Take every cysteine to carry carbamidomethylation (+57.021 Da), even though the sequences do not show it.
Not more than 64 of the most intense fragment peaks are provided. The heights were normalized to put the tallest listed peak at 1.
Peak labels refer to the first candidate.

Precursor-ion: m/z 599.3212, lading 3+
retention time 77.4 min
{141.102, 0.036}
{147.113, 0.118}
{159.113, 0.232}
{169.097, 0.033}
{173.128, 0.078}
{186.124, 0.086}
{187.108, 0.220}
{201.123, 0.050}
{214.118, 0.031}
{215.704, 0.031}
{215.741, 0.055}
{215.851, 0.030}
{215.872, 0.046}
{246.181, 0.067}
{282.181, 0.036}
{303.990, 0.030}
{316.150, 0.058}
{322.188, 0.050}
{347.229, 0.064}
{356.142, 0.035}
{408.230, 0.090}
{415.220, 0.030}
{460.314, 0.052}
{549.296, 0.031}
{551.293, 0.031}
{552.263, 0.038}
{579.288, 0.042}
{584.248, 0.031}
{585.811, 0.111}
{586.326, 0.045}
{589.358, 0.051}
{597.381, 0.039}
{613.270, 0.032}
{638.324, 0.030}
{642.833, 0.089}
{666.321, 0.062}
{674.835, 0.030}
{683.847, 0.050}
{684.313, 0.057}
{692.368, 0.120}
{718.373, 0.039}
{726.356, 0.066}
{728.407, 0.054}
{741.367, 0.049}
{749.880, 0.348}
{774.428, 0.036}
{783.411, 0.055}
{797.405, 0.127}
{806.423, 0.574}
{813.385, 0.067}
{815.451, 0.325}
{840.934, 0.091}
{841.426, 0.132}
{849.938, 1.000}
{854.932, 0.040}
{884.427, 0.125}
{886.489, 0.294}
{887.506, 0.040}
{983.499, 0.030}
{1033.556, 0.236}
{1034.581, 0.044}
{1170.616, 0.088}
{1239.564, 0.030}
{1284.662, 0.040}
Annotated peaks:
147.11: y1
186.12: a2
214.12: b2
586.33: y10^2
783.41: y13-NH3^2
1034.58: y9
First choice: NVQPWHAGQYEILLK
Match confidence: 90%
Mods: none; Precursor error: +0.0 ppm; Share of listed intensity explained: 6%; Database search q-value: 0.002; Source protein: Myosin light chain kinase, smooth muscle (MYLK, A0AAA9SPU5); Residues: 799-813; Precursor neutral mass: 1794.942 Da; Order not fixed by the main ion series: N1-V2, Q3-W5, A7-L14
Likely co-fragmented peptide: VSLDVNHFAPEELTVK (3+, m/z 599.98): b2 187.11, y2 246.18, y3 347.23, b4 415.22, y4 460.31, y5 589.36, y7 815.45, y8 886.49, b9 983.50, y9 1033.56, y10 1170.62, y11 1284.66

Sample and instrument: The material is from Bos taurus. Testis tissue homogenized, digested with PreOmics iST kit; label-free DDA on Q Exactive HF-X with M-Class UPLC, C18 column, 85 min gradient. The sample: material: testes parenchyma. Enzymatic digestion was performed using trypsin. Note that fragmentation was by HCD.